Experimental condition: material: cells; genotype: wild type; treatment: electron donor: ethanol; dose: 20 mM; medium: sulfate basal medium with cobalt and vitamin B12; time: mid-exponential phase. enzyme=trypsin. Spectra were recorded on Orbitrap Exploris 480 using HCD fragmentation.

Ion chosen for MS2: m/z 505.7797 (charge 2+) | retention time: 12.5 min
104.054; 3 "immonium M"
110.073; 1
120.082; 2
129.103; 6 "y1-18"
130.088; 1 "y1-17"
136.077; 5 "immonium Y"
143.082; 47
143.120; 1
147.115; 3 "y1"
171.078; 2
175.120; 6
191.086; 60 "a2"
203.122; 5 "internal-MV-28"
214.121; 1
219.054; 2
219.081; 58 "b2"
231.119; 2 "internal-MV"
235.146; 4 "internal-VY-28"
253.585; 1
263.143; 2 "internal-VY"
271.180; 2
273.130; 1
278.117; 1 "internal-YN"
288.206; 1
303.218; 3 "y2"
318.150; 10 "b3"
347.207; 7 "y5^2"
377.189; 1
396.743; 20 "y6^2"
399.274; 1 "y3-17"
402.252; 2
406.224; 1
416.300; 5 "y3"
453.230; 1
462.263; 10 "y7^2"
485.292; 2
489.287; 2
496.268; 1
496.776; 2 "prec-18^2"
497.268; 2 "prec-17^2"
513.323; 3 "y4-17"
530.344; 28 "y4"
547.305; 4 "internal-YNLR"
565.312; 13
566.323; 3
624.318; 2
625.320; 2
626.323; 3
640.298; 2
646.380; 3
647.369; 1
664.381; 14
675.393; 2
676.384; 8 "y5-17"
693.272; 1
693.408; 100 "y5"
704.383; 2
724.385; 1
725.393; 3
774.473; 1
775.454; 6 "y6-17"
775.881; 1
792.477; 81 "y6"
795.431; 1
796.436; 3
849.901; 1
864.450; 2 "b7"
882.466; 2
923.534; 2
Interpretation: SMVYNLRK
Confidence in the match: 99%
Mods: none
Elemental formula: C44H75N13O12S
Intensity explained: 76%
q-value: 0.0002
Measured neutral mass: 1009.545 Da
Residues whose order the peaks leave open: none